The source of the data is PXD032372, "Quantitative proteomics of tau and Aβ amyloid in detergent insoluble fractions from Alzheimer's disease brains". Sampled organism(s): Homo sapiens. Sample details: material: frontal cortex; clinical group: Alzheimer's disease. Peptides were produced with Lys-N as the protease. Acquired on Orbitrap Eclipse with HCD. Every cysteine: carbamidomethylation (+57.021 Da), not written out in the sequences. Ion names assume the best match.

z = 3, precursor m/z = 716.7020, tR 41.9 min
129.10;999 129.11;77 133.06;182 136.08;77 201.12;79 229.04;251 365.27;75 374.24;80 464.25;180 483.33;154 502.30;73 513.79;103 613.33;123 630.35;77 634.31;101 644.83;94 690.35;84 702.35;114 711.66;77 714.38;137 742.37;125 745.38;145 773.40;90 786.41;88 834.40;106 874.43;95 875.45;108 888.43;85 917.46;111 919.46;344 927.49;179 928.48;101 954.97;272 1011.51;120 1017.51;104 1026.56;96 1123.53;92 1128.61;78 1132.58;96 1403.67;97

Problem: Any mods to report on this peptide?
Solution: None.

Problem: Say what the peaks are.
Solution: 129.10 -> b2++, 133.06 -> y1, 201.12 -> int(VT), 374.24 -> y3, 464.25 -> b9++, 502.30 -> y4, 513.79 -> b10++, 613.33 -> y5-NH3, 630.35 -> y5, 702.35 -> b13++, 714.38 -> b7, 745.38 -> y6, 874.43 -> y7, 927.49 -> b9, 1026.56 -> b10

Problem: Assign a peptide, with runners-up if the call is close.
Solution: KKAAAEDVNVTFEDQQKIN
Posterior probability: 99%
Runners-up: n/a